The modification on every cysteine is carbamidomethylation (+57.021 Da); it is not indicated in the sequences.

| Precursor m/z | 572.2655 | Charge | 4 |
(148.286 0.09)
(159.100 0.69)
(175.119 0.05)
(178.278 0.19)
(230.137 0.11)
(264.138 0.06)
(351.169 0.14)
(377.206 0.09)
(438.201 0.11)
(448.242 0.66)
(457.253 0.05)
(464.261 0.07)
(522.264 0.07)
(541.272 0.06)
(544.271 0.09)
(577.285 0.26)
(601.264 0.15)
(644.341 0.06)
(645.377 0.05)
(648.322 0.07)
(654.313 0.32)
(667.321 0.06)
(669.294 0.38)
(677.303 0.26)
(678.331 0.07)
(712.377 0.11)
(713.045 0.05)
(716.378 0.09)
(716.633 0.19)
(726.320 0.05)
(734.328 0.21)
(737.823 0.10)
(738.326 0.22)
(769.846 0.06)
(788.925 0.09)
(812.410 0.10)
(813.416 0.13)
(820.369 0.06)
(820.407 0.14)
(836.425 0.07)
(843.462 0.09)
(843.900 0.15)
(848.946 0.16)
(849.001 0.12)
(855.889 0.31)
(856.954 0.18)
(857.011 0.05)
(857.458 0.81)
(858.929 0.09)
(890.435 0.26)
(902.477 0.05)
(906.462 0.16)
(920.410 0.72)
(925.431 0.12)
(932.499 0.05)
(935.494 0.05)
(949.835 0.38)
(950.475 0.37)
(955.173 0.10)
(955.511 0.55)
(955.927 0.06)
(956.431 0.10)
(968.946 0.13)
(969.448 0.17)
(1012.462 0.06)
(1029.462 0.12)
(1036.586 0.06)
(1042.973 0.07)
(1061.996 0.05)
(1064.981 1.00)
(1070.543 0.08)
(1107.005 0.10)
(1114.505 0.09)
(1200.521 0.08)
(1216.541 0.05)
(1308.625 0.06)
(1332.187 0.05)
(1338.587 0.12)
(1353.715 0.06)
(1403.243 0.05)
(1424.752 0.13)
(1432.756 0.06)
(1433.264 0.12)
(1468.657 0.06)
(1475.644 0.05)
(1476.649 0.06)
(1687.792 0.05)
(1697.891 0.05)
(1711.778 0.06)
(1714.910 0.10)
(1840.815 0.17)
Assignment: M[Oxidation]VSSYLVHHGYCATAEAFAR
Estimated confidence: very strong
Close rivals: -
Precursor mass error: -1.3 ppm
Explained intensity: 56%
Bond coverage: 17 of 19
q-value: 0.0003
Protein: Ran-binding protein 9 (Ranbp9, P69566)
Position in protein: 297-316
Taxon: Mus musculus
Observed mass: 2285.033 Da
Marked peaks: 159.100 -> z1, 175.119 -> y1, 230.137 -> z2, 264.138 -> c2, 351.169 -> c3, 377.206 -> z3, 438.201 -> c4, 448.242 -> z4, 464.261 -> y4, 544.271 -> c9^2, 577.285 -> z5, 601.264 -> c5, 648.322 -> z6, 654.313 -> c11^2, 669.294 -> z12^2, 734.328 -> c12^2, 737.823 -> z13^2, 769.846 -> c13^2, 812.410 -> c7-1, 813.416 -> c7, 820.369 -> c14^2, 820.407 -> z8, 836.425 -> y8, 843.900 -> z15^2, 855.889 -> c15^2, 920.410 -> c16^2, 925.431 -> z16^2, 950.475 -> c8, 955.927 -> c17^2, 956.431 -> c17^2 13C, 968.946 -> z17^2, 969.448 -> z17^2 13C, 1012.462 -> z18^2, 1029.462 -> c18^2, 1061.996 -> z19^2, 1064.981 -> c19^2, 1200.521 -> z11, 1216.541 -> y11, 1338.587 -> z12+1, 1475.644 -> z13+1, 1476.649 -> z13+1 13C, 1687.792 -> z15+1

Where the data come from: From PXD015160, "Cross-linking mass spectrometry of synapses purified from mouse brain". Sample source (organism): Mus musculus. Cross-linking mass spectrometry of mouse hippocampal synaptosomes cross-linked with DSSO to map synaptic protein complexes. Three biologically independent replicates were analysed, each fractionated by strong cation exchange. Conditions of this sample: material: hippocampal synaptosomes; treatment: DSSO cross-linking. Digestion protease: trypsin. Peptides were fragmented with ETD and the spectra were recorded on LTQ Orbitrap.